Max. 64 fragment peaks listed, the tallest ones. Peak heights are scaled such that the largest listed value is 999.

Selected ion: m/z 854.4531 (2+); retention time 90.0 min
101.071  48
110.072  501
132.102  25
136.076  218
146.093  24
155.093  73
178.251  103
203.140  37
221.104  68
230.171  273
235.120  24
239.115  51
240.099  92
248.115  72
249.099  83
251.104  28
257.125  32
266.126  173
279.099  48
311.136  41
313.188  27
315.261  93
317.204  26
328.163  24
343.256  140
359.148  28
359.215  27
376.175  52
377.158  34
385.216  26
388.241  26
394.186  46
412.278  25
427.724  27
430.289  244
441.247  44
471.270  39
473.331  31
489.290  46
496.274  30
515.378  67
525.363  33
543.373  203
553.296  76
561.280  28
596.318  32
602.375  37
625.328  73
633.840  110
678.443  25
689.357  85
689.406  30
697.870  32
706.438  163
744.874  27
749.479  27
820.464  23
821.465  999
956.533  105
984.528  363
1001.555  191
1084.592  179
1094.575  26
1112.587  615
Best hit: (+229.16)-ISIYDYQHQQAL (near certain, 99%)
Modifications: a TMT 6/10/11-plex tag on the N-terminus
Precursor mass error: +5.0 ppm
Explained intensity: 76%
Backbone bonds with an ion: 11 of 11
Order taken from the database: none
Matched peaks: b5 (821.465); b7 (1112.587); imm H (110.072); b6 (984.528); whole tag (230.171); b2 (430.289); imm Y (136.076); b3 (543.373); a7 (1084.592); internal QH (266.126); b4 (706.438); b1 (343.256); a6 (956.533); a1 (315.261); b9++ (689.357); b8++ (625.328); a3 (515.378); internal YD (279.099); imm Q (101.071); internal QHQ (394.186); y4-H2O (441.247); y2 (203.140); b3-H2O (525.363); internal QQ (257.125); y5 (596.318); internal YD-CO (251.104); y3-H2O (313.188); b10-NH3++ (744.874); b7-H2O (1094.575); a4 (678.443); y1 (132.102); b2-H2O (412.278); internal QQA (328.163)

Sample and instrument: The biological material was derived from Desulfitobacterium hafniense DCB-2. The protease here was trypsin. Acquisition details: instrument Orbitrap Fusion Lumos, fragmentation HCD.